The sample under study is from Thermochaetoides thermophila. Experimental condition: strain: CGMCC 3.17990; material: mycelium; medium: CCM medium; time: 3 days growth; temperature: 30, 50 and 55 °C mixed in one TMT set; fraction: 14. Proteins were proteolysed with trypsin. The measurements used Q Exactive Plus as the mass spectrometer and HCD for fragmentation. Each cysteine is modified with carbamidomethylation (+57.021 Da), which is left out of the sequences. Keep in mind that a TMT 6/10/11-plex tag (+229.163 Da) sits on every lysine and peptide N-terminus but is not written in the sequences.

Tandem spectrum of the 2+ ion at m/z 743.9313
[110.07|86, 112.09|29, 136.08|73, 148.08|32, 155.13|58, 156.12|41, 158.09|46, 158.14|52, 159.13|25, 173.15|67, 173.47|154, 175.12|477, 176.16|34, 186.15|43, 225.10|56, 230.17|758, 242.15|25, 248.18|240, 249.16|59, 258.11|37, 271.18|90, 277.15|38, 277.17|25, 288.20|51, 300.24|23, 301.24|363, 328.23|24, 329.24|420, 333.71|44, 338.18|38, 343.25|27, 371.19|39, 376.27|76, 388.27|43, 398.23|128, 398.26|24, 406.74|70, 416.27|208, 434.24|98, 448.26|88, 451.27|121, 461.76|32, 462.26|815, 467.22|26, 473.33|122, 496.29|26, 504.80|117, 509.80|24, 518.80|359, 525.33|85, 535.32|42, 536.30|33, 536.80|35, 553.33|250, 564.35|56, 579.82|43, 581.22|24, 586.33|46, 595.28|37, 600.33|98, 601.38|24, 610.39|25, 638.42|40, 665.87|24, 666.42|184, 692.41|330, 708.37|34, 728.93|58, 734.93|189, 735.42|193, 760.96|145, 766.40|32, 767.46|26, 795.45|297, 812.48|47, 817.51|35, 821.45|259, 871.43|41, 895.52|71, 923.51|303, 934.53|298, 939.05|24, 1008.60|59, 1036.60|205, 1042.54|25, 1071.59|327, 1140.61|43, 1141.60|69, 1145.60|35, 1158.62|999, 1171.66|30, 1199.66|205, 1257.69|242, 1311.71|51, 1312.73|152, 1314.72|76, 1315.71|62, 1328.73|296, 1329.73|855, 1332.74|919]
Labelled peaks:
110.07 imm. H
112.09 imm. R-17
136.08 imm. Y
158.09 y1-17
175.12 y1
225.10 int(SH)
230.17 tag ion
242.15 int(QI)
249.16 int(IY-28)
258.11 int(EQ)
271.18 y2-17
277.15 int(IY)
288.20 y2
301.24 a1
329.24 b1
338.18 int(SHL)
371.19 int(LEQ)
388.27 a2
398.23 b5^2
398.26 b2-18
416.27 b2
434.24 y3-17
451.27 y3
462.26 b6^2
467.22 int(SHLE)
509.80 b7-18^2
518.80 b7^2
525.33 a3
535.32 b3-18
536.30 y8^2
536.80 y8^2 M+1
553.33 b3
564.35 y4
579.82 y9^2
600.33 b8^2
638.42 a4
666.42 b4
692.41 y5
734.93 p-18^2
735.42 p-17^2
767.46 a5
795.45 b5
821.45 y6
895.52 a6
923.51 b6
934.53 y7
1008.60 a7
1036.60 b7
1071.59 y8
1140.61 y9-18
1141.60 y9-17
1158.62 y9
1171.66 a8
1199.66 b8
Suggested sequence: VSHLEQIYIR
Confidence: secure, 99%
PTMs: only the fixed ones
Theoretical neutral mass: 1485.8507 Da
Matched intensity: 66%
Source protein: Small nuclear ribonucleoprotein Sm D3 (CTHT_0065260, G0SG70)
Neutral mass: 1485.848 Da